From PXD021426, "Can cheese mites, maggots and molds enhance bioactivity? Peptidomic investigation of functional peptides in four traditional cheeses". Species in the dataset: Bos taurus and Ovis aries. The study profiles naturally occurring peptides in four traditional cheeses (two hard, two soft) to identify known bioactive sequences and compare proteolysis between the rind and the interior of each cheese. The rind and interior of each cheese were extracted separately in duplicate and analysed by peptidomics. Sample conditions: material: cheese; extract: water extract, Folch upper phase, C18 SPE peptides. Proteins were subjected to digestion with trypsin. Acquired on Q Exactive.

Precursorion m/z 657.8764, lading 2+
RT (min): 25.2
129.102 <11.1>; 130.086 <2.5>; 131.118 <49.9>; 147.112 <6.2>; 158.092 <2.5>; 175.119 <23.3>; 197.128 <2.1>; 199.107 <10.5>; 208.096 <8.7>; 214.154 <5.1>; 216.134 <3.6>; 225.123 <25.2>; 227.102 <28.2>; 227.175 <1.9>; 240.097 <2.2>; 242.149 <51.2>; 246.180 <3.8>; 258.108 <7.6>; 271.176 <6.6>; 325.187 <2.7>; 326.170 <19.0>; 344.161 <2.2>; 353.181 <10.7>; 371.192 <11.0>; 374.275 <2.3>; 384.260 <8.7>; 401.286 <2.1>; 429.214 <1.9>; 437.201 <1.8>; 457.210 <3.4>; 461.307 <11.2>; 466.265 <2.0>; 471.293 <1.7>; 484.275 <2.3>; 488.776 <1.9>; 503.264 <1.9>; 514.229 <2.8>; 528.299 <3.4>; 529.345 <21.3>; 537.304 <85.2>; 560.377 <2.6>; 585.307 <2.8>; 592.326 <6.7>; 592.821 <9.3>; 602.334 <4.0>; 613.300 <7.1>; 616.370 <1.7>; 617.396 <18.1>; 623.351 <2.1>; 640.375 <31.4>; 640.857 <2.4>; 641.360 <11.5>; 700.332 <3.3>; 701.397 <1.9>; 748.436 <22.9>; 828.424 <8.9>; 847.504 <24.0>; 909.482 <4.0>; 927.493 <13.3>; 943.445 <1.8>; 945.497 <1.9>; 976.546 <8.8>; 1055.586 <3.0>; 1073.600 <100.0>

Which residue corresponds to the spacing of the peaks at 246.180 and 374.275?
Gap 128.095: lysine (K), residue mass 128.095.

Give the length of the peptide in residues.
Its length is 12 residues.

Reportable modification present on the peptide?
No, there is none to report.

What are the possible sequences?
LQPEVMGVSKVK 99%

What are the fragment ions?
129.102 = y1-18, 130.086 = y1-17, 147.112 = y1, 199.107 = int PE-28, 214.154 = a2, 216.134 = int SK, 225.123 = b2-17, 227.102 = int PE, 242.149 = b2, 246.180 = y2, 326.170 = int PEV, 374.275 = y3, 457.210 = int PEVM, 461.307 = y4, 488.776 = y9(2+), 514.229 = int PEVMG, 528.299 = y10-18(2+), 537.304 = y10(2+), 560.377 = y5, 592.326 = y11-18(2+), 592.821 = y11-17(2+), 613.300 = int PEVMGV, 617.396 = y6, 748.436 = y7, 847.504 = y8, 976.546 = y9, 1055.586 = y10-18, 1073.600 = y10

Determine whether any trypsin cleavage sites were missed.
Yes, 1; the enzyme did not cut after K10.

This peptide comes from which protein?
Beta-casein (CSN2, P02666, Bos taurus), residues 103 to 114; it is shared, with other genes numbering 1.